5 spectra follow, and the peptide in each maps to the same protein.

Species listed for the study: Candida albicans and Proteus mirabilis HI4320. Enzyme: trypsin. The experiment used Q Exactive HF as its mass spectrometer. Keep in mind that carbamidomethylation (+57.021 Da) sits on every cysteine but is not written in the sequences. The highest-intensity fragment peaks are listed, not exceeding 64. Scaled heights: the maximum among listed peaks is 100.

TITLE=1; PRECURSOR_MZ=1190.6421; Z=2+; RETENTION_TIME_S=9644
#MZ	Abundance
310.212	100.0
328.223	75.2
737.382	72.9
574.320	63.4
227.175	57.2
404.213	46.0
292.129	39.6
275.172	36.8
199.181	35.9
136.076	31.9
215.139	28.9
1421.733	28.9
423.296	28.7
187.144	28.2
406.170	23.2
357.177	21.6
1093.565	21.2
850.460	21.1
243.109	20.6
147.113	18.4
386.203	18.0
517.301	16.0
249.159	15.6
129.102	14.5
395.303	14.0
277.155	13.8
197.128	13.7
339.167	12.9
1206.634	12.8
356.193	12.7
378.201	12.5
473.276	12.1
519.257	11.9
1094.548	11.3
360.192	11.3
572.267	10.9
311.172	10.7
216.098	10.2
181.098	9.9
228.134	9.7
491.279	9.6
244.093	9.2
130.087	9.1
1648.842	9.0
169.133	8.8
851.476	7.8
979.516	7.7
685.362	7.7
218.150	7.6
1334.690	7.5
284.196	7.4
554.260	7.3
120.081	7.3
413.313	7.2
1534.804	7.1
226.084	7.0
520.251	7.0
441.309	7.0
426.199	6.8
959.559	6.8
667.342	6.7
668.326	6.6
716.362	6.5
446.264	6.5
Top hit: LLTIYQNISQLNEIYGIEGAK
Estimated confidence: 0.99
Ion assignments:
  129.102 y1-H2O
  130.087 y1-NH3
  136.076 Imm-Y
  147.113 y1
  187.144 int LT-CO
  197.128 int LT-H2O
  199.181 a2
  215.139 int LT
  216.098 int SQ
  218.150 y2
  226.084 int NE-H2O
  227.175 b2
  228.134 int NI
  243.109 int QN
  244.093 int NE
  249.159 int IY-CO
  275.172 y3
  277.155 int IY
  292.129 int YQ
  310.212 b3-H2O
  328.223 b3
  339.167 int LNE-H2O
  356.193 int QNI
  357.177 int LNE
  360.192 int TIY-H2O
  378.201 int TIY
  386.203 y4-H2O
  404.213 y4
  406.170 int YQN
  413.313 a4
  423.296 b4-H2O
  441.309 b4
  517.301 y5
  519.257 int IYQN
  574.320 y6
  737.382 y7
  850.460 y8
  959.559 b8
  979.516 y9
  1093.565 y10
  1206.634 y11
  1334.690 y12
  1421.733 y13
  1534.804 y14
  1648.842 y15

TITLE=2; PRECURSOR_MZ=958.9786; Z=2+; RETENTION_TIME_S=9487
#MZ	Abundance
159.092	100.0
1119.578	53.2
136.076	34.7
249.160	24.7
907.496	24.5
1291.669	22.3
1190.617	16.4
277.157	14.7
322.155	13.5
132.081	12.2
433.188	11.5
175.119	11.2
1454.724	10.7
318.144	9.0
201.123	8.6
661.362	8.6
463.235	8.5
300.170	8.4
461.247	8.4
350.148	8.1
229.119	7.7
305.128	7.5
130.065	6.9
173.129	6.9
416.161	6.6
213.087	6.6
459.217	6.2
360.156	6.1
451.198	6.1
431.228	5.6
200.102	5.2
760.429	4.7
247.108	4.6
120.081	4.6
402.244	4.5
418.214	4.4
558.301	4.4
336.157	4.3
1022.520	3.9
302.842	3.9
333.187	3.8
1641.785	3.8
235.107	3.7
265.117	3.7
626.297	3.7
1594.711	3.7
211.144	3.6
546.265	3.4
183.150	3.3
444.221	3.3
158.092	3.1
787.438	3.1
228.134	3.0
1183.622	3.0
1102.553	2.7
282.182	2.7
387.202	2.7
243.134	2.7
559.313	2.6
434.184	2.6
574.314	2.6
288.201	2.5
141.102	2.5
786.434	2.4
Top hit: YLWYTAPDFVSLGAGTR
Estimated confidence: 0.99
Ion assignments:
  120.081 Imm-F
  136.076 Imm-Y
  158.092 y1-NH3
  159.092 Imm-W
  173.129 int SL-CO
  175.119 y1
  201.123 int SL
  213.087 int PD
  247.108 int YT-H2O
  249.160 a2
  265.117 int YT
  277.157 b2
  300.170 int LW
  318.144 int YTA-H2O
  322.155 int WY-CO
  333.187 y3
  336.157 int YTA
  350.148 int WY
  360.156 int PDF
  387.202 y4-NH3
  433.188 int WYT-H2O
  444.221 y5-NH3
  451.198 int WYT
  461.247 y5
  463.235 b3
  626.297 b4
  661.362 y7
  760.429 y8
  907.496 y9
  1022.520 y10
  1102.553 y11-NH3
  1119.578 y11
  1190.617 y12
  1291.669 y13
  1454.724 y14
  1641.785 b15

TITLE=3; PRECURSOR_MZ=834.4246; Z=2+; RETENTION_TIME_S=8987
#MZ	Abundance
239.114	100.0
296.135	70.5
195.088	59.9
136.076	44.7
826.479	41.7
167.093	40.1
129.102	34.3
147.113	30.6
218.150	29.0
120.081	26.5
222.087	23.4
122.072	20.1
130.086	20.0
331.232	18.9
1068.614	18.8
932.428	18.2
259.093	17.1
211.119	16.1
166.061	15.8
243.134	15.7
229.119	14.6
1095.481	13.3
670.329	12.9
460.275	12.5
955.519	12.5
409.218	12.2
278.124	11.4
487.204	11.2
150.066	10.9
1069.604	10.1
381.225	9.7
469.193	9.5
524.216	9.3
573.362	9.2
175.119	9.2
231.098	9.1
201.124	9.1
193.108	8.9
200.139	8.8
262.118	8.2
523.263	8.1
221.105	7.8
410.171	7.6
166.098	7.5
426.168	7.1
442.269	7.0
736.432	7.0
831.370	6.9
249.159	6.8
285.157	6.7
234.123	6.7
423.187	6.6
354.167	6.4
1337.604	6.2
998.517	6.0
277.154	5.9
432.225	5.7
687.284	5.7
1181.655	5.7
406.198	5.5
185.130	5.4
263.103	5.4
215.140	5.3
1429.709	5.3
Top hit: THGINFFDYIELAK
Estimated confidence: 0.99
Ion assignments:
  120.081 Imm-F
  129.102 y1-H2O
  130.086 y1-NH3
  136.076 Imm-Y
  147.113 y1
  167.093 int HG-CO
  185.130 int LA
  195.088 int HG
  200.139 y2-H2O
  201.124 y2-NH3
  211.119 a2
  215.140 int IE-CO
  218.150 y2
  221.105 b2-H2O
  234.123 int NF-CO
  239.114 b2
  243.134 int IE
  249.159 int YI-CO
  262.118 int NF
  263.103 int FD
  277.154 int YI
  278.124 b3-H2O
  285.157 int GIN
  296.135 b3
  331.232 y3
  381.225 a4
  406.198 int YIE
  409.218 b4
  410.171 int FFD
  426.168 int FDY
  432.225 int GINF
  442.269 y4-H2O
  460.275 y4
  523.263 b5
  524.216 int NFFD
  573.362 y5
  670.329 b6
  736.432 y6
  932.428 b8
  998.517 y8
  1095.481 b9
  1337.604 b11

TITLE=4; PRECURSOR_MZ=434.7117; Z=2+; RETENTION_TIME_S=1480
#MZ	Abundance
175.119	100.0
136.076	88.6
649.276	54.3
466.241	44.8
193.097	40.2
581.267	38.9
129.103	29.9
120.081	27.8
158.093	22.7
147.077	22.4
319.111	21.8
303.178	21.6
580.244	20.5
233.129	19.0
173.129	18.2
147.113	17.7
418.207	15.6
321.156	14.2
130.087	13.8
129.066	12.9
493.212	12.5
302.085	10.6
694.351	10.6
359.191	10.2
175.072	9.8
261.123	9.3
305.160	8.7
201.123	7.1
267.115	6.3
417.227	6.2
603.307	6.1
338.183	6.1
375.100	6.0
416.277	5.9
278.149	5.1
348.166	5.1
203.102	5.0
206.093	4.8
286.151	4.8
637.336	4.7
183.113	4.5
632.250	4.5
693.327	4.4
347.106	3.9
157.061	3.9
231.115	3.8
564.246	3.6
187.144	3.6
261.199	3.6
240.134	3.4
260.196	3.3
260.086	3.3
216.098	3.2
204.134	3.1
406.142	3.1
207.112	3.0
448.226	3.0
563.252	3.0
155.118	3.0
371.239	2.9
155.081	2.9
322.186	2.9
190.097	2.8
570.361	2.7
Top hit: SSIDGSFR
Estimated confidence: 0.99
Ion assignments:
  120.081 Imm-F
  147.077 a2
  157.061 b2-H2O
  158.093 y1-NH3
  175.072 b2
  175.119 y1
  260.086 int DGS
  305.160 y2-NH3
  322.186 y2
  448.226 y4-H2O
  466.241 y4
  563.252 y5-H2O
  564.246 y5-NH3
  581.267 y5
  694.351 y6

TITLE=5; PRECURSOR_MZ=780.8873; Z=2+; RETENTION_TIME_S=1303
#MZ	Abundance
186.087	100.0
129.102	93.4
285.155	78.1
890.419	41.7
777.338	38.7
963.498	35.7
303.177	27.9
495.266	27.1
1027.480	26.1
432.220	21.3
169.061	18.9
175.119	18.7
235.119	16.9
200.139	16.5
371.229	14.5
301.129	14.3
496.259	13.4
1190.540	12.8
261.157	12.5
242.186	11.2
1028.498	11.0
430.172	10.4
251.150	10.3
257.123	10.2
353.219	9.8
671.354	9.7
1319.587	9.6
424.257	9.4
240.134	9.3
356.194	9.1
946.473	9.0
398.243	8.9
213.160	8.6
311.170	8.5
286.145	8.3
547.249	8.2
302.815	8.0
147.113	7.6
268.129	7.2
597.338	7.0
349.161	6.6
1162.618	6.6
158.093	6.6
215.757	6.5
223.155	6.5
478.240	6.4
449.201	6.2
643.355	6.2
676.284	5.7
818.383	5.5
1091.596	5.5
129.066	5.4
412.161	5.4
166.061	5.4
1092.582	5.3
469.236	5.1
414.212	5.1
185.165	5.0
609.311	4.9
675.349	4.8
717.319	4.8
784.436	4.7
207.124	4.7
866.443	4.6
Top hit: LKEYHLTEDEQR
Estimated confidence: 0.98
Ion assignments:
  158.093 y1-NH3
  175.119 y1
  242.186 b2
  303.177 y2
  353.219 b3-H2O
  371.229 b3
  412.161 int EYH-H2O
  414.212 y3-H2O
  430.172 int EYH
  432.220 y3
  547.249 y4
  643.355 a5
  671.354 b5
  676.284 y5
  777.338 y6
  784.436 b6
  890.419 y7
  1027.480 y8
  1190.540 y9
  1319.587 y10

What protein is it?
Conjugal transfer protein (taxB, B1VJ57, Proteus mirabilis).

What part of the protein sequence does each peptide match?
YLWYTAPDFVSLGAGTR (134-150), THGINFFDYIELAK (204-217), LKEYHLTEDEQR (329-340), SSIDGSFR (341-348), LLTIYQNISQLNEIYGIEGAK (452-472).

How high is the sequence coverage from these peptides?
The peptides cover 72 of the 617 residues, i.e. 12%.